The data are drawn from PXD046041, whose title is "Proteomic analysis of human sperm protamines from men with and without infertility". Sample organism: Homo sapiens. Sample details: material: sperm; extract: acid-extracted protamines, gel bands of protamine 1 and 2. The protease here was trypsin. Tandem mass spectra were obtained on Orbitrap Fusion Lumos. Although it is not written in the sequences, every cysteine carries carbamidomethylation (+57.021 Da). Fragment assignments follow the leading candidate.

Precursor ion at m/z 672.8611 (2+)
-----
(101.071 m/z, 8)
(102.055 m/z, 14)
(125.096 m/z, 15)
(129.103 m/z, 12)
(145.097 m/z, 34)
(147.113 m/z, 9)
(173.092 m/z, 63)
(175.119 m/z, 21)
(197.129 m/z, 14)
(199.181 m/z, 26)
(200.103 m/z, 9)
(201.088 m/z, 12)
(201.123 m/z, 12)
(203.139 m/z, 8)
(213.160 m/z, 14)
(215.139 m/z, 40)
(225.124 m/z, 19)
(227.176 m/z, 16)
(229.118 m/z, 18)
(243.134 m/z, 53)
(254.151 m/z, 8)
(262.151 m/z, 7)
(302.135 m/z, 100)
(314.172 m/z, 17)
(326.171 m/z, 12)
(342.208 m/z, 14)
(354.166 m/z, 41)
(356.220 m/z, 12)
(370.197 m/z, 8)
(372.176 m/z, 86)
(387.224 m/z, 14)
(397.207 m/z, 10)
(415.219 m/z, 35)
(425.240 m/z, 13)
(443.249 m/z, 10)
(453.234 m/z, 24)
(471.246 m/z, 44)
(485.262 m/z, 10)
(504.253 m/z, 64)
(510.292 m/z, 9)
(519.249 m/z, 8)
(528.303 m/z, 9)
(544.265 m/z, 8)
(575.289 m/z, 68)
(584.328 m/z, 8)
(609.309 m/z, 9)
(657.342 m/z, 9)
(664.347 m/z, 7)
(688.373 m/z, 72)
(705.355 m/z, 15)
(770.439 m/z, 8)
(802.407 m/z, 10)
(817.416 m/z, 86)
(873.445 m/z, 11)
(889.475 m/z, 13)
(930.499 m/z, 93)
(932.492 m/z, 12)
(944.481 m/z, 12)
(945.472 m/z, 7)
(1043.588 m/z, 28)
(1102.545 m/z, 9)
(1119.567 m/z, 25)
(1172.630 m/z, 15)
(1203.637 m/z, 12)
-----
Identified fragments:
mz,ion
175.119,y1 +R
262.151,y2 +S
504.253,y5 +GNA
575.289,y6 +A
688.373,y7 +L
817.416,y8 +E
930.499,y9 +L
1043.588,y10 +I
1172.630,y11 +E
173.092,b2 +TA
302.135,b3 +E
415.219,b4 +I
528.303,b5 +L
657.342,b6 +E
397.207,b4-H2O
510.292,b5-H2O
145.097,a2
387.224,a4
664.347,prec-NH3^2
199.181,int. IL-CO
201.088,int. AE
215.139,int. EI-CO
225.124,int. EI-H2O
227.176,int. IL
243.134,int. EI
314.172,int. AEI
356.220,int. EIL
485.262,int. EILE
102.055,imm. E
Assignment: TAEILELAGNASR (prob. 99%)
Modifications: none | Calculated mass: 1343.7045 Da | Precursor mass error: +2.3 ppm | Share of listed intensity explained: 64% | Bond coverage: 9 of 12 | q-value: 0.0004 | Order not shown by the fragments: T1-A2, G9-A11